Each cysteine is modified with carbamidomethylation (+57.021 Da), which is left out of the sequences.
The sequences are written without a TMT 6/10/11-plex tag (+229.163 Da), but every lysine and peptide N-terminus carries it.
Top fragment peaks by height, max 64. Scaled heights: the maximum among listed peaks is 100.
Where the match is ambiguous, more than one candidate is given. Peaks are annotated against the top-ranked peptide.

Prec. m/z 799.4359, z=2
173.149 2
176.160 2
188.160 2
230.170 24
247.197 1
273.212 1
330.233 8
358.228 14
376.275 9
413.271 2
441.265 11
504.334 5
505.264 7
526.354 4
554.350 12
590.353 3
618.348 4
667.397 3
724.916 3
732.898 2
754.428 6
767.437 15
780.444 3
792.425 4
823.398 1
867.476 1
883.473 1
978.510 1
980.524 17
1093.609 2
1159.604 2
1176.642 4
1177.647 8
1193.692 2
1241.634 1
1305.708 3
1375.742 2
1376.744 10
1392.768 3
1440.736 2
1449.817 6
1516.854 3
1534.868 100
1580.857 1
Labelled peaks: 376.275 [y(1)] | 504.334 [y(2)] | 667.397 [y(3)] | 754.428 [y(4)] | 883.473 [y(5)] | 980.524 [y(6)] | 1093.609 [y(7)] | 358.228 [b(1)] | 505.264 [b(2)] | 618.348 [b(3)] | 1176.642 [y(8)-CH4SO] | 441.265 [b(2)-CH4SO] | 554.350 [b(3)-CH4SO] | 780.444 [b(5)-CH4SO] | 867.476 [b(6)-CH4SO] | 330.233 [a(1)] | 590.353 [a(3)] | 767.437 [precursor-CH4SO++] | 230.170 [cleaved tag]
Proposed peptide: QM[Oxidation]LPESYQK
Posterior probability: 99%
Runners-up: n/a
Modifications: oxidation on M2 | Molecular formula: C65[13C]8H118N14[15N]2O21S | Monoisotopic mass: 1596.8587 Da | Share of listed intensity explained: 47% | Neutral mass: 1596.857 Da

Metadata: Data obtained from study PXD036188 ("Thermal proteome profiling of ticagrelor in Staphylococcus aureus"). The sample material stems from Staphylococcus aureus. Cells or lysate treated with ticagrelor doses, heated across a temperature range; soluble protein collected, processed by modified SP3, trypsin-digested, TMT-labelled, analysed by shotgun LC-MS/MS on a Q Exactive Orbitrap. Conditions of this sample: tmt mix: ticagrelor doses and temperatures (2D thermal proteome profiling). Digest: trypsin. The peptides were measured on Q Exactive.